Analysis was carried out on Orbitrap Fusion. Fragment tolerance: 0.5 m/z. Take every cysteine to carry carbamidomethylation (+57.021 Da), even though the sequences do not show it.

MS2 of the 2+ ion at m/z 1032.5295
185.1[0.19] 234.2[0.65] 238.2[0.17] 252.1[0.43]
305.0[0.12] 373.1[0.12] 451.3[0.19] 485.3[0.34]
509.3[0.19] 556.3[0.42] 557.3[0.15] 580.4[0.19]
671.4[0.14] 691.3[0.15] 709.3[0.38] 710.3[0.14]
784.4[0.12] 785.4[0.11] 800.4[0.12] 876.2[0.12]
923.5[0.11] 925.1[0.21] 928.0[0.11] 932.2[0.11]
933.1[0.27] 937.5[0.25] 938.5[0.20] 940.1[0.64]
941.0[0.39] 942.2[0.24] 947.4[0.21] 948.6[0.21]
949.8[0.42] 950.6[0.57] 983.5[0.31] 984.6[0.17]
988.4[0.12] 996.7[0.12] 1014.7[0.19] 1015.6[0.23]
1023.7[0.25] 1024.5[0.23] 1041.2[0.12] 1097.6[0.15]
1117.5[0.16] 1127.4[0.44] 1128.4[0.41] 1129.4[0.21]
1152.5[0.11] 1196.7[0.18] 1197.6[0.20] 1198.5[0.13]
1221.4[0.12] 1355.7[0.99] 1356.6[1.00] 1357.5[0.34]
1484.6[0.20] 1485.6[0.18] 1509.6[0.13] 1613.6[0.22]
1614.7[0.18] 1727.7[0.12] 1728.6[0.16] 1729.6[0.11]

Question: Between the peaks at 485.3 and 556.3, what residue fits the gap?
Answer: That is a gap of 71.0, so it matches alanine (A) (residue mass 71.0).

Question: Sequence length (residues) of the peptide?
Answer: Peptide length = 18 residues.

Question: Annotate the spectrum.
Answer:
y2-H2O	234.2
y2	252.1
b4	451.3
y4	485.3
y5	556.3
y5 13C	557.3
b5	580.4
y6	671.4
b6-H2O	691.3
b6	709.3
b6 13C	710.3
y7	784.4
y16-H2O 2+	923.5
parent-H2O 2+	1023.7
y12	1355.7
y12 13C	1356.6
y13	1484.6
y13 13C	1485.6
y14	1613.6
y14 13C	1614.7
y15	1727.7

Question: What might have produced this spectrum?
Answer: VTK[Label:13C(6)15N(2)]NEEPSEEEIDAPK[Label:13C(6)15N(2)]PK[Label:13C(6)15N(2)] - 99%

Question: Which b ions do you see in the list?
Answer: b4, b5 and b6.

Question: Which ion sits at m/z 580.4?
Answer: The peak at m/z 580.4 is b5: the first 5 residues (VTKNE), charge 1+.

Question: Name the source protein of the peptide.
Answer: Nucleolar RNA helicase 2 (DDX21, Q9NR30), residues 114 to 131.